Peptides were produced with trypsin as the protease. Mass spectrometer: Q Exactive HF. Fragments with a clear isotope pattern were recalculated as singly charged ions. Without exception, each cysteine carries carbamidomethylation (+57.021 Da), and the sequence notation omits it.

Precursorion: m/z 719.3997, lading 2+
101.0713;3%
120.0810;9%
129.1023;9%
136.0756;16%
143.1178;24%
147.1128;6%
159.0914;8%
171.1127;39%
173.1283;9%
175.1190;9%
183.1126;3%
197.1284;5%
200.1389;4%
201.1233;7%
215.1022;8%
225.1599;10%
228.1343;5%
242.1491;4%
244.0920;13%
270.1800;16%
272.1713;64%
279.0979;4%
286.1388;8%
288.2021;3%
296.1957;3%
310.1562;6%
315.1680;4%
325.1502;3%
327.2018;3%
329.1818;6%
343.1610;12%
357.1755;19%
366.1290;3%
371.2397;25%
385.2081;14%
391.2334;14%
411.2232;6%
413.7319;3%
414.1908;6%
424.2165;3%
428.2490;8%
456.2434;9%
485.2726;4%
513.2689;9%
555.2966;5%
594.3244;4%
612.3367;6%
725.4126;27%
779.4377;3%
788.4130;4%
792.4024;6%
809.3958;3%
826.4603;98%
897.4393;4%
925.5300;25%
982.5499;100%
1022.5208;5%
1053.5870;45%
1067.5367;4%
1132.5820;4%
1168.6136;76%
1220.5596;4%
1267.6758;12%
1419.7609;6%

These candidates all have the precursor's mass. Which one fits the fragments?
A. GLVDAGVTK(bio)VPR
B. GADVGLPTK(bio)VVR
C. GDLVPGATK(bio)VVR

A
For the b and y ions, the match counts are 16 for A, 5 for B and 4 for C.

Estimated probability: 90%
Peaks accounted for:
  143.1178 a2
  171.1127 b2
  173.1283 int. VT-CO
  175.1190 y1
  183.1126 int. VT-H2O
  197.1284 int. VP
  201.1233 int. VT
  215.1022 int. VD
  228.1343 int. AGV
  244.0920 int. DAG
  270.1800 b3
  272.1713 y2
  286.1388 int. VDA
  329.1818 int. AGVT
  343.1610 int. VDAG
  371.2397 y3
  385.2081 b4
  428.2490 a5
  456.2434 b5
  485.2726 a6
  513.2689 b6
  555.2966 int. VTK(bio)
  594.3244 b7-H2O
  612.3367 b7
  725.4126 y4
  826.4603 y5
  925.5300 y6
  982.5499 y7
  1053.5870 y8
  1168.6136 y9
  1267.6758 y10